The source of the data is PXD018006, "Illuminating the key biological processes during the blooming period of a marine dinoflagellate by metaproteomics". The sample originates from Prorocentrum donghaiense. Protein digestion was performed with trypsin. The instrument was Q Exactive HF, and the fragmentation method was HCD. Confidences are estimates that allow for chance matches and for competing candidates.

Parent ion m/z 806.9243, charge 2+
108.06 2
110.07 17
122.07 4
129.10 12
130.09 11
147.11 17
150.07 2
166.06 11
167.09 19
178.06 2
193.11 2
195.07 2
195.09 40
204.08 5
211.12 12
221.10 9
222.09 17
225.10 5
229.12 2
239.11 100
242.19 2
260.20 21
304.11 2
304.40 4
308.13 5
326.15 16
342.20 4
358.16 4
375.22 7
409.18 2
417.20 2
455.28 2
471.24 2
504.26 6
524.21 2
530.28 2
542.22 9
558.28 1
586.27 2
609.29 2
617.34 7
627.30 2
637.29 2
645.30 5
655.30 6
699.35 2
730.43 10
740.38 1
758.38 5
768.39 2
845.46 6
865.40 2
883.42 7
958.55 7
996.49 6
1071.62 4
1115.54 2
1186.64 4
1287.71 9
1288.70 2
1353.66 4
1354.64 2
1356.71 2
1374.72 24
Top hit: THSTDILDLLEDLK
How sure: tentative
Runners-up: THSTDILDLLEDIK, tentative
Observed mass: 1611.834 Da
Assigned peaks for the leading candidate:
110.07 → imm H
129.10 → y1-H2O
130.09 → y1-NH3
147.11 → y1
211.12 → a2
221.10 → b2-H2O
225.10 → int HS
229.12 → int DI
239.11 → b2
242.19 → y2-H2O
260.20 → y2
304.11 → int STD
308.13 → b3-H2O
326.15 → b3
342.20 → int DIL
358.16 → int LED
375.22 → y3
409.18 → b4-H2O
417.20 → int STDI
455.28 → int ILDL
471.24 → int DLLE
504.26 → y4
524.21 → b5-H2O
542.22 → b5
617.34 → y5
627.30 → a6
637.29 → b6-H2O
655.30 → b6
730.43 → y6
768.39 → b7
845.46 → y7
865.40 → b8-H2O
883.42 → b8
958.55 → y8
996.49 → b9
1071.62 → y9
1186.64 → y10
1287.71 → y11
1353.66 → b12
1356.71 → y12-H2O
1374.72 → y12